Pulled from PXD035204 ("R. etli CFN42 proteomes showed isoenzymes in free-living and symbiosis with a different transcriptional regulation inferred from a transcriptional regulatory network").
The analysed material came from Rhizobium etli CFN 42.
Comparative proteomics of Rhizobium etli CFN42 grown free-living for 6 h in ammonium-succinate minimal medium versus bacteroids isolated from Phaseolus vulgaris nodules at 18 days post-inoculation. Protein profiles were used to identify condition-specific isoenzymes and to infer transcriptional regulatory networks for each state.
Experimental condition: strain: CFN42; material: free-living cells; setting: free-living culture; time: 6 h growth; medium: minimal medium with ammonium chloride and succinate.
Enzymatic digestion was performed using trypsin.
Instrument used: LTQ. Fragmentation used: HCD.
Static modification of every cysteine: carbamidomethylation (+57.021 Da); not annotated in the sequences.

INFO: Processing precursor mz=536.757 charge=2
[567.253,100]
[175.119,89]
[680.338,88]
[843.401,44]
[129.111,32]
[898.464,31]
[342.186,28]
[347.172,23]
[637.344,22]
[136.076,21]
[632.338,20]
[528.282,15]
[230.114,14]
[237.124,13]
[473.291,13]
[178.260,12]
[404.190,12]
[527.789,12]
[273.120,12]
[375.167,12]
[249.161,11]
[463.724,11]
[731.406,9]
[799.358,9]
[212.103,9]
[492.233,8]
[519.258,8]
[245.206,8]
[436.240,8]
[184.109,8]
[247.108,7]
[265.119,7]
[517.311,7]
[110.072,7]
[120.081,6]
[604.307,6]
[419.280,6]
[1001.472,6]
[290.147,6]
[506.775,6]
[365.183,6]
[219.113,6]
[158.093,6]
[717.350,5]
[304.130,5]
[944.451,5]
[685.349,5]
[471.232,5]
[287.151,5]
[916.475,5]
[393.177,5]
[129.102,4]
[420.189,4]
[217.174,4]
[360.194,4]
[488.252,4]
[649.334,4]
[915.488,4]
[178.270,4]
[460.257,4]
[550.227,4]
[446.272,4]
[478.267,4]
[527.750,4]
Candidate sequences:
#1 AGTYIYNDR (99%)
Modified residues: none | Chemical formula: C47H69N13O16 | Monoisotopic mass: 1071.4985 Da | Matched intensity: 56% | Bonds covered: 8 of 8 | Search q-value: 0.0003 | Protein match: Amino acid processing protein (RHE_PE00381, Q2K122) | Taxon: Rhizobium etli | Observed mass: 1071.499 Da
Ion assignments: Y immonium = 136.076; y1-NH3 = 158.093; y1 = 175.119; b3-H2O = 212.103; b3 = 230.114; int TY-CO = 237.124; int TY-H2O = 247.108; int TY = 265.119; y2-NH3 = 273.120; y2 = 290.147; a4 = 365.183; b4-H2O = 375.167; b4 = 393.177; y3 = 404.190; y7-H2O++ = 463.724; b5-H2O = 488.252; y8-H2O++ = 492.233; parent-H2O++ = 527.750; y4-NH3 = 550.227; y4 = 567.253; y5 = 680.338; y6 = 843.401; y7 = 944.451; y8 = 1001.472